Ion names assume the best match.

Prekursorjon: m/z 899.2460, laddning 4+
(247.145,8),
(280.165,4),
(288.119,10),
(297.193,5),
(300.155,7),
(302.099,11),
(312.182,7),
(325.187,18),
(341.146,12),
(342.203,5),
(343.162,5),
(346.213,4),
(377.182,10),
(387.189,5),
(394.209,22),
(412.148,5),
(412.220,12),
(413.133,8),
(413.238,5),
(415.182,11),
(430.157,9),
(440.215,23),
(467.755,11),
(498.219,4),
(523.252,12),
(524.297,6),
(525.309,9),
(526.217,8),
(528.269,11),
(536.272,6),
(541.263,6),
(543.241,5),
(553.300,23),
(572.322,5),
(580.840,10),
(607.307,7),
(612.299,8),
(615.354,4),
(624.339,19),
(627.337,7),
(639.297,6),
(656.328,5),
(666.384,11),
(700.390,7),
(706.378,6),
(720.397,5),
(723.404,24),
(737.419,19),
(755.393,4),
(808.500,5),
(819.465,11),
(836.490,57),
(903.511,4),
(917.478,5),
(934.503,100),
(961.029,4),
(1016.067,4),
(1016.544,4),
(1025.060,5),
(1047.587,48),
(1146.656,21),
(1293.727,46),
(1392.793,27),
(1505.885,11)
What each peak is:
934.503,y7
836.490,b8
1047.587,b10
1293.727,y10
1392.793,y11
440.215,PENV internal
553.300,b5
1146.656,y9
624.339,PENVIA internal
737.419,b7
325.187,PNL internal
412.220,PNLS internal
341.146,PEN internal
819.465,b8-NH3
467.755,y7++
1505.885,y12
415.182,DADL internal
302.099,DAD internal
666.384,b6
288.119,SEA internal
430.157,QDAD internal
612.299,PNLSEA internal
247.145,VF internal
312.182,y2
300.155,EAV internal
700.390,y5
536.272,b5-NH3
541.263,PNLSE internal
524.297,y8++
808.500,a8
387.189,SEAV internal
720.397,b7-NH3
342.203,DLL internal
343.162,ENV internal
413.238,ADLL internal
917.478,y7-NH3
346.213,VFV internal
Proposed sequence: LPENVIAVPNLSEAVQDADLLVFVIPHQFIHR
Match probability: 90%
Modifications: none
Elemental formula: C166H261N43O46
Share of listed intensity explained: 75%
Observed mass: 3592.955 Da

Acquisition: The sample was prepared from Felis catus. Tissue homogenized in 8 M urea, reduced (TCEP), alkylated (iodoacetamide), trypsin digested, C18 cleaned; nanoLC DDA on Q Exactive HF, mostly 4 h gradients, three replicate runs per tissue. The sample: material: brain tissue; health: healthy. enzyme=trypsin. Which instrument and fragmentation? Q Exactive HF and HCD.